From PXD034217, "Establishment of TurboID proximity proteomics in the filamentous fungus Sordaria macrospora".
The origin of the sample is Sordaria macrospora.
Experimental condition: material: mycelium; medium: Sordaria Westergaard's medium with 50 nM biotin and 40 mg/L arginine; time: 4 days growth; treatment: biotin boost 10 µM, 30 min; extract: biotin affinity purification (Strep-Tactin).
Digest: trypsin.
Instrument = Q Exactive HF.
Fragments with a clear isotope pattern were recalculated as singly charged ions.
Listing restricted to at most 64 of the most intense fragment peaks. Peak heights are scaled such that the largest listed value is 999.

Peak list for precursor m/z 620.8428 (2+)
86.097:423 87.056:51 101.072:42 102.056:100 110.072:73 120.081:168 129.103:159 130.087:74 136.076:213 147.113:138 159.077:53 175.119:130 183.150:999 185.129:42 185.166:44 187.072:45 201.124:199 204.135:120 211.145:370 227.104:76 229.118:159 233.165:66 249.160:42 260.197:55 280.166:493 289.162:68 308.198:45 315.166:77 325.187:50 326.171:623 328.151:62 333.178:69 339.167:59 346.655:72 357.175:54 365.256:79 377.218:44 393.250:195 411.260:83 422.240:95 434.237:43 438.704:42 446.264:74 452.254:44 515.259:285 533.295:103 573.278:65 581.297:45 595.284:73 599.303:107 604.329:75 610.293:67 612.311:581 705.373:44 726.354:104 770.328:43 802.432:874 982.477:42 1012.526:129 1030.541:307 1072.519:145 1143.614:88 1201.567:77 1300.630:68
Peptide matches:
1. PIS[+27.9949]IPTASLEGK (70%)
2. PISIPT[+27.9949]ASLEGK (15%)
3. other (15%)
These differ only in where the modification sits.
Protein's organism: Sordaria macrospora
Explained peaks, taking the likeliest candidate: 86.097 = immonium L/I, 102.056 = immonium E, 129.103 = y1-H2O, 130.087 = y1-NH3, 147.113 = y1, 159.077 = internal AS, 183.150 = a2, 187.072 = internal EG, 201.124 = internal SL, 204.135 = y2, 211.145 = b2, 229.118 = internal IS[+27.9949], 315.166 = y3-H2O, 326.171 = b3, 333.178 = y3, 357.175 = internal PTAS, 446.264 = y4, 533.295 = y5, 599.303 = internal PTASLE, 604.329 = y6, 705.373 = y7, 802.432 = y8, 1012.526 = y10-H2O, 1030.541 = y10, 1143.614 = y11